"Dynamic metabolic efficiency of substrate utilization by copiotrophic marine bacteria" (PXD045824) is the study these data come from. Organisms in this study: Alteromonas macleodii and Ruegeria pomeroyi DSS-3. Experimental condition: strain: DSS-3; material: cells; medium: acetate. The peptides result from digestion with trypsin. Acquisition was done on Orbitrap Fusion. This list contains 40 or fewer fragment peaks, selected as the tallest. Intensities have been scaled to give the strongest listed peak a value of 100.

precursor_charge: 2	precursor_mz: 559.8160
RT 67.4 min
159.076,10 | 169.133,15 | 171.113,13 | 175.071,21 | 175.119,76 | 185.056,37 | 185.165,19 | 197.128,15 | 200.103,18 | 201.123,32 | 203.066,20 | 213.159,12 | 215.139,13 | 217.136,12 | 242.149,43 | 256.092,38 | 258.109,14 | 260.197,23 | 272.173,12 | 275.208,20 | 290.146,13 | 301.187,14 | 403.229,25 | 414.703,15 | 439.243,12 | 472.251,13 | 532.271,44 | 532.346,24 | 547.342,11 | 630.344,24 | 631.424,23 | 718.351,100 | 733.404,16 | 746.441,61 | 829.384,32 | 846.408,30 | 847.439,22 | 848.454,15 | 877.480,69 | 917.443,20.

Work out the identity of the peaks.
275.208 -> y2 +KK, 532.346 -> y5 +SGL, 746.441 -> y7 +DV, 877.480 -> y8 +M, 439.243 -> y8++, 242.149 -> b3 +AGL

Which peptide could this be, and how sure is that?
1. AGLMDVSGLKK 99%
Likely also present: DSAQWELDR, 2+, precursor 560.26. Ions: 175.119 -> y1, 203.066 -> b2, 290.146 -> y2, 403.229 -> y3, 532.271 -> y4, 718.351 -> y5, 846.408 -> y6, 917.443 -> y7